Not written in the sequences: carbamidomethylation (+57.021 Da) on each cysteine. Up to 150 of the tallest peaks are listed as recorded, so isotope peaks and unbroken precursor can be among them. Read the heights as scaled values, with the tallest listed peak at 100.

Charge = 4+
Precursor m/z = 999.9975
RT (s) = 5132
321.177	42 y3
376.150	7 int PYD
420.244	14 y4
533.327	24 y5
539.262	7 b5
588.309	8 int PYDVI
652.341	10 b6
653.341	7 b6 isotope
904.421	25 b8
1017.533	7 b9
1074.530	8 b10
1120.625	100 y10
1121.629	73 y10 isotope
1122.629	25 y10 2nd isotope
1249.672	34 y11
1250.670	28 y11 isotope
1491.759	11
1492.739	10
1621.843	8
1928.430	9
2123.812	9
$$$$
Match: SISHNLHDLGHFCEIISSISEENKEPYDVILVSSK [highly likely]
Modifications: only the fixed ones
Chemical formula: C175H274N46O59S
Intensity explained: 90%
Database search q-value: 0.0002

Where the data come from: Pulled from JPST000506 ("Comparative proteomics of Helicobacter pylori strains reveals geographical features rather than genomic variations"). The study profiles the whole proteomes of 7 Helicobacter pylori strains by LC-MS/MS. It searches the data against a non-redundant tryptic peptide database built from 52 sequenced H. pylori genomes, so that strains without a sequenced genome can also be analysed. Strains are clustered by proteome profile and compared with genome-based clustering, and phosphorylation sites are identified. Sample details: organism: Helicobacter pylori. The proteins were cleaved with trypsin.